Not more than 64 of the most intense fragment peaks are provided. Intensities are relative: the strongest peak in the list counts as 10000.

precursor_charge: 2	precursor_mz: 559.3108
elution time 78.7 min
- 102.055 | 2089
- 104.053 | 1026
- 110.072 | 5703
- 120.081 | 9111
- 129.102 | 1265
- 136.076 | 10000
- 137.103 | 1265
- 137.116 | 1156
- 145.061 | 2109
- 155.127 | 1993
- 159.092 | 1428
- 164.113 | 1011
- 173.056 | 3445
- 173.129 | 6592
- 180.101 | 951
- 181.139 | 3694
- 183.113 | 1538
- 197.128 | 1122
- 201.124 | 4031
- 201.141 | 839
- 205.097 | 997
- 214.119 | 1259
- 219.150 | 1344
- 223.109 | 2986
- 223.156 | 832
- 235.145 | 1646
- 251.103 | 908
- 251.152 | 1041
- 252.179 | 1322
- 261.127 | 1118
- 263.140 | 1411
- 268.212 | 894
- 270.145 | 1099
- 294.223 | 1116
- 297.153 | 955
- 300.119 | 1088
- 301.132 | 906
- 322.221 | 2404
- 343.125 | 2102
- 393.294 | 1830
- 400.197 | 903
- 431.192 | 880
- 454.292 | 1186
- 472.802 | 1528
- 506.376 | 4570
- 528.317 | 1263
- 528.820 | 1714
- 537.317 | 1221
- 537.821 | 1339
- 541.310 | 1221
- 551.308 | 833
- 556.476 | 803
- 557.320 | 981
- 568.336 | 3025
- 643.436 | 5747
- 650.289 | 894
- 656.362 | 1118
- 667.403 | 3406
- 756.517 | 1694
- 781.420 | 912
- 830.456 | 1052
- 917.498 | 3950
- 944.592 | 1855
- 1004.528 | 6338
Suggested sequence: ISSYVNWIK[+8.0142]
ID confidence: near certain
Modifications: a heavy SILAC label on K9; Error: +1.0 ppm; Explained intensity: 36%; Bond coverage: 7 of 8; Source protein: E3 ubiquitin-protein ligase UBR4 (UBR4, Q5T4S7); Measured neutral mass: 1116.607 Da
Fragment ions: 155.13 y1 +K[+8.0142], 268.21 y2 +I, 454.29 y3 +W, 568.34 y4 +N, 667.40 y5 +V, 917.50 y7 +SY, 1004.53 y8 +S, 201.12 b2 +IS, 137.12 y1-18, 551.31 y4-17, 183.11 b2-18, 270.15 b3-18, 173.13 a2, 400.20 int(VNW), 136.08 imm. Y, 159.09 imm. W

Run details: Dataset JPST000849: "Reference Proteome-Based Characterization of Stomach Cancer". Organism(s): Homo sapiens. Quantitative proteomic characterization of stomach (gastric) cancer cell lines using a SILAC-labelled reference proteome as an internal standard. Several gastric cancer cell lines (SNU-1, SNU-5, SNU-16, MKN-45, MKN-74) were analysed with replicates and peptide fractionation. The sample: strain: SNU-1; material: cells; health: stomach cancer; fraction: fraction 7. Peptides were produced with trypsin as the protease. Instrument and fragmentation method: Q Exactive, HCD.